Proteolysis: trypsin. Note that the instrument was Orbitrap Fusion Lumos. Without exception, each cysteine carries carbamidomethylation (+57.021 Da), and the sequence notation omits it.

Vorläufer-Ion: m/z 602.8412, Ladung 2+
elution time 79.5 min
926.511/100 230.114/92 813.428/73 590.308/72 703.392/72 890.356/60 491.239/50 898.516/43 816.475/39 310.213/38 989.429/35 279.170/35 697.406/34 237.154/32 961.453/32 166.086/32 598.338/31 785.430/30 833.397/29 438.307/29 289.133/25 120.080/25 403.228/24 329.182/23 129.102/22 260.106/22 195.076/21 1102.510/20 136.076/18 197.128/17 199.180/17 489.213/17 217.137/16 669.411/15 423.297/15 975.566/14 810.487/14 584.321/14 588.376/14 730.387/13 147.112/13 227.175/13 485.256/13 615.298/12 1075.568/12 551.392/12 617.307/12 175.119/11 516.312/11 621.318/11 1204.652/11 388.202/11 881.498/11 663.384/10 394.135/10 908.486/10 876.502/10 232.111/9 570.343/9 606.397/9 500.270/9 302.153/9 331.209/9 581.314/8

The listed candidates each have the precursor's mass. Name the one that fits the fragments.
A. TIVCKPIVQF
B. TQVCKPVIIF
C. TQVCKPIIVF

Chosen: B (TQVCKPVIIF).

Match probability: 0.99
Identified fragments: 926.511 b8; 230.114 b2; 813.428 b7; 898.516 a8; 310.213 int PVI; 279.170 y2; 166.086 y1; 785.430 a7; 438.307 int KPVI; 120.080 F immonium; 329.182 b3; 489.213 b4; 423.297 int PVII; 975.566 y8; 588.376 y5; 485.256 int VCKP; 617.307 b5; 388.202 int VCK; 876.502 y7